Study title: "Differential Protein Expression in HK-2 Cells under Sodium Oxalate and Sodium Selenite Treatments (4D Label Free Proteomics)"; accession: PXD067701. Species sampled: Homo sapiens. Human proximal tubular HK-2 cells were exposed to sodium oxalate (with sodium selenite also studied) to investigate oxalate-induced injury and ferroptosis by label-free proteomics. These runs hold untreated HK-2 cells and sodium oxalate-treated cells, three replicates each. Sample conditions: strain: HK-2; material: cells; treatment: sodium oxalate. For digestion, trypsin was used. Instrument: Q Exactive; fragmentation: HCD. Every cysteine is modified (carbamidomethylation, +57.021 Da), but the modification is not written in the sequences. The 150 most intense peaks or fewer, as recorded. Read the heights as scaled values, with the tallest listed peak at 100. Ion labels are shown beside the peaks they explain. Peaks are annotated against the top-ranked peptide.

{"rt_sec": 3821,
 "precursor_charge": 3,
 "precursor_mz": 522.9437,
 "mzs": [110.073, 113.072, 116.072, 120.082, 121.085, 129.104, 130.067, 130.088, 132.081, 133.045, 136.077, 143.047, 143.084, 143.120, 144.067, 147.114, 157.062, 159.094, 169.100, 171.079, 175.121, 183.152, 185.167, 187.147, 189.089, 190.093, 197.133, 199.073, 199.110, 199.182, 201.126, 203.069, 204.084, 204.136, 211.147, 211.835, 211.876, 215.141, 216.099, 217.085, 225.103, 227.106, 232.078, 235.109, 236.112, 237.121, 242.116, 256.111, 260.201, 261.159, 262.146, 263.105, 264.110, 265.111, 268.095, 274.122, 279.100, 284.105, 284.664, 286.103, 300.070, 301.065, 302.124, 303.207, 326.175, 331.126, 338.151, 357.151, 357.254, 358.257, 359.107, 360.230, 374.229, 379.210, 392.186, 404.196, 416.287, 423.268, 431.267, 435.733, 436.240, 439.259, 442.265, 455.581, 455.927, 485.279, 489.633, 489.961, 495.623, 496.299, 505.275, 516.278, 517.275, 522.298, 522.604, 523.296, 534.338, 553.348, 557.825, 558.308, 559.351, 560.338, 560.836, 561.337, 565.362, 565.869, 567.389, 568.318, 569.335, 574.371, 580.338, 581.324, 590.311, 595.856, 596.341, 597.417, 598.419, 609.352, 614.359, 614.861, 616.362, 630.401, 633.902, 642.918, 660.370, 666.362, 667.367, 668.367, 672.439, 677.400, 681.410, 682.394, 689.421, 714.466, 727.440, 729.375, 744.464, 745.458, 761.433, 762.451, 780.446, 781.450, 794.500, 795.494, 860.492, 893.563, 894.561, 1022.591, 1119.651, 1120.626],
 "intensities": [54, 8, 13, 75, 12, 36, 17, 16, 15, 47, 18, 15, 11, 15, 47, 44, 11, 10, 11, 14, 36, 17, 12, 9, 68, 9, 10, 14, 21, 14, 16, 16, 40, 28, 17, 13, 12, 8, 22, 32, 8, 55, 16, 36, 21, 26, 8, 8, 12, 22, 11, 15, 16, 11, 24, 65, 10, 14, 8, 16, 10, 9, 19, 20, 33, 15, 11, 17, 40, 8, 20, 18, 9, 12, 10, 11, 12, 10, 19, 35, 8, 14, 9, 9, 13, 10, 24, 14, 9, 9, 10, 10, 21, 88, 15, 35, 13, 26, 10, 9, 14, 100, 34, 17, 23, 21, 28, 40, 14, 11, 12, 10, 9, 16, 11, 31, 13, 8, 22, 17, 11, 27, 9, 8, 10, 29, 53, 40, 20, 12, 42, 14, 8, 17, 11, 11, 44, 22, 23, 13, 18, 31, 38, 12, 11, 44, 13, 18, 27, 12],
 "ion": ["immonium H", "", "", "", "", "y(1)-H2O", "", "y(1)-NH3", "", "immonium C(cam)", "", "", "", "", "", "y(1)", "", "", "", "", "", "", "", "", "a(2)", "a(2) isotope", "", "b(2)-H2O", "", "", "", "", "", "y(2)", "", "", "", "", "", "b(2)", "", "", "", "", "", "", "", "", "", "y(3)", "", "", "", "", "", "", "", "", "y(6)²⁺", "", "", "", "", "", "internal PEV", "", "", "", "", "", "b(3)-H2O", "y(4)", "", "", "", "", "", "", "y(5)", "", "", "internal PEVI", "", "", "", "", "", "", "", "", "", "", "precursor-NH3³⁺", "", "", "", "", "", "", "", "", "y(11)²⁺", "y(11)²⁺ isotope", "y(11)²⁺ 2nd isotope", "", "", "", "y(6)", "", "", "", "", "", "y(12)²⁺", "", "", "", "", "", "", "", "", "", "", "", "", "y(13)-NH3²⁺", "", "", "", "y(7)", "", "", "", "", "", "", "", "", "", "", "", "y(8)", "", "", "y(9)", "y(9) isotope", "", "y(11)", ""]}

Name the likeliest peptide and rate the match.
DTCAPEVILHAVGGK
Conf.: near certain, 99%
Close rivals: none

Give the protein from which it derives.
3'(2'),5'-bisphosphate nucleotidase 1 (BPNT1, O95861), residues 247 to 261.